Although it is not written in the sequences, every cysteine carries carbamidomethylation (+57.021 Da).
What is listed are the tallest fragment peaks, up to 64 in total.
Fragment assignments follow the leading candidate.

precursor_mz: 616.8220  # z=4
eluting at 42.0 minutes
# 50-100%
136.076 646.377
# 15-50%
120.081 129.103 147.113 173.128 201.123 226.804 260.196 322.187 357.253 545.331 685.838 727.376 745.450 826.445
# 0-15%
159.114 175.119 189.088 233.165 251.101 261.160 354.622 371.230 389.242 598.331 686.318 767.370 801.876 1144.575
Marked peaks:
y1	147.11
y2	260.20
y3	389.24
y5	545.33
y6	646.38
y7	745.45
b3	322.19
b5	598.33
b6	727.38
b7	826.45
b12(2+)	685.84
b13(2+)	767.37
y1-H2O	129.10
y3-H2O	371.23
b14-H2O(2+)	801.88
internal VT-CO	173.13
internal VT	201.12
internal YS	251.10
immonium Y	136.08
Peptide matches: {"LAHLYEVGEDKDYSVVTGVELK": "very high"}
Chemical formula: C111H174N26O37 | Calculated mass: 2463.2533 Da | Precursor mass error: +2.3 ppm | Matched intensity: 76% | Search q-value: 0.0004 | Source protein: Alpha-mannosidase At3g26720-like isoform X1 (OLEA9_A096737, A0A8S0S802) | Protein positions: 265-286 | Species: Olea europaea | Observed mass: 2463.259 Da | Order not shown by the fragments: L1-H3, L4-Y5, G8-D12, S14-V15, G18-V19

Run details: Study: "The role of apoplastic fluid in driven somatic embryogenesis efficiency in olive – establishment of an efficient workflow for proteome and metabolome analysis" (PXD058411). The sample was obtained from Olea europaea subsp. europaea. The study develops a workflow to analyse proteins and metabolites secreted by olive embryogenic cultures into their liquid conditioned medium, to explore factors affecting somatic embryogenesis competence. Secreted proteins were concentrated by lyophilization, precipitated, and identified by LC-MS/MS, while metabolites were profiled by NMR against fresh control medium. Proteins were subjected to digestion with trypsin. Analysis was carried out on Orbitrap Exploris 240.